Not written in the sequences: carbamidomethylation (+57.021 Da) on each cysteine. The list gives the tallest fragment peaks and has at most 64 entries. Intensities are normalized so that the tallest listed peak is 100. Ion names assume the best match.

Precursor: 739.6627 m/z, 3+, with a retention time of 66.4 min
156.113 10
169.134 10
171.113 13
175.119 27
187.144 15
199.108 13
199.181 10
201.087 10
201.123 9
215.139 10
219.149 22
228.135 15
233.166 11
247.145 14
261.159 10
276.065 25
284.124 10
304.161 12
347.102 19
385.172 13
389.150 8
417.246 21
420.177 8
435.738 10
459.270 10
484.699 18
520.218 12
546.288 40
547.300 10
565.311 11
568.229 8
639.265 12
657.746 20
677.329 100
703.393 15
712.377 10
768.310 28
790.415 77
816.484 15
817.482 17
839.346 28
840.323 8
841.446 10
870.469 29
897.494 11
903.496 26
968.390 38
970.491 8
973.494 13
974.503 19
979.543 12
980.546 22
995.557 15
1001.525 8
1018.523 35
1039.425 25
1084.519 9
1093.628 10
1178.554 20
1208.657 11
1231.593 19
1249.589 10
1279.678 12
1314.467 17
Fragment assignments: [(175.119, "y1+"), (201.087, "internal AE"), (276.065, "internal CD"), (304.161, "y2+"), (347.102, "internal ACD"), (389.150, "internal CDL"), (417.246, "y3+"), (420.177, "b8++"), (484.699, "b9++"), (520.218, "b10++"), (546.288, "y4+"), (568.229, "b5+"), (639.265, "b6+"), (657.746, "b12++"), (677.329, "y5+"), (768.310, "b7+"), (790.415, "y6+"), (839.346, "b8+"), (903.496, "y7+"), (968.390, "b9+"), (1018.523, "y8+"), (1039.425, "b10+"), (1178.554, "y9+"), (1249.589, "y10+")]
Peptide matches: {"NMAHNAEAEACDLLMEIER": 0.99}
Formula: C89H145N27O33S3; Calculated mass: 2215.9660 Da; Share of listed intensity explained: 55%; Bonds covered: 14 of 18; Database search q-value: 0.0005; From protein: 26S proteasome non-ATPase regulatory subunit 2 (PSYICH_LOCUS4281, A0A9P0CR93); Residues: 178-196; Organism: Psylliodes chrysocephalus; Precursor neutral mass: 2215.966 Da; Peptide ends: one end was not made by the enzyme; Residues the ladder does not order: N1-N5

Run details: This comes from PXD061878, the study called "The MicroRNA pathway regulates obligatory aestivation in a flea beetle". This one is from Psylliodes chrysocephalus. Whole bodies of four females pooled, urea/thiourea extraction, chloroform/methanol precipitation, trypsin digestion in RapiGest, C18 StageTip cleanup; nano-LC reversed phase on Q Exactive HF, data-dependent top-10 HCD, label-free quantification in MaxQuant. Experimental condition: material: whole body, adult females (pool of 4). Enzymatic digestion was performed using trypsin. Spectra were acquired by HCD fragmentation.